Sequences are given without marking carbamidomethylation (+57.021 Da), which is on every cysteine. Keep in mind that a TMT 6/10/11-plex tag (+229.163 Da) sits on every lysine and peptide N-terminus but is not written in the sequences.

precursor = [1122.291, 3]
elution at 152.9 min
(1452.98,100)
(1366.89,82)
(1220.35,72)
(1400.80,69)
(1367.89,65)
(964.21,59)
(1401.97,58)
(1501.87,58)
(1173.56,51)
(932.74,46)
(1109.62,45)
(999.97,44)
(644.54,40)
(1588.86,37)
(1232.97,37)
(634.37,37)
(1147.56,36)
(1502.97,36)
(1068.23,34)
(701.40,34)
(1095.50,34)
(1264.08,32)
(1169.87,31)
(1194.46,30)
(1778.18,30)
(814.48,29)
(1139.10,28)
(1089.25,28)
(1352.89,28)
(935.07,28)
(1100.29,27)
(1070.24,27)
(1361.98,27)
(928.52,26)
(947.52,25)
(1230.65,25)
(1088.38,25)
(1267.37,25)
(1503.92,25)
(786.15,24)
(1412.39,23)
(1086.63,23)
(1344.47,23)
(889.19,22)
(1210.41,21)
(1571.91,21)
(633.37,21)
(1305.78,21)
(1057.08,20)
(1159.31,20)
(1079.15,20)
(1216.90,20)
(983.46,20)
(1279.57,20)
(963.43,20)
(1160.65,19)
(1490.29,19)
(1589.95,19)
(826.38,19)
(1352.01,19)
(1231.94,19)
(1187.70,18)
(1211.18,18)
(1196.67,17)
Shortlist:
#1 QEAIFELLGGITSPAEIPAGTILGLTVGDPR	fairly high
Mods: only the fixed ones | Theoretical neutral mass: 3363.8493 Da | Share of listed intensity explained: 40% | Bond coverage: 10 of 30 | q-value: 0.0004 | Taxon: Homo sapiens | Residues the ladder does not order: Q1-E6, G10-I11, P14-I17, P18-L23, G24-L25, T26-G28, D29-R31
Labelled peaks: y14+ (1366.89); b11+ (1400.80); y14+ iso1 (1367.89); b11+ iso1 (1401.97); b12+ (1501.87); b8+ (1173.56); y19++ (932.74); b17++ (999.97); y6+ (644.54); b13+ (1588.86); b12+ iso1 (1502.97); y22++ (1068.23); y8+ (814.48); b6+ (947.52); b9+ (1230.65); b23-H2O++ (1267.37); y18++ (889.19); b13-NH3+ (1571.91); y20++ (983.46); b28++ (1490.29); b13+ iso1 (1589.95)

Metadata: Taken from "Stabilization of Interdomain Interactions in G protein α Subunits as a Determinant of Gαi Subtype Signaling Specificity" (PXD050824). Taxon: Homo sapiens. Proteins were digested with trypsin. Instrument = Orbitrap Fusion; fragmentation = CID. Fragment m/z values are accurate only to about 0.5.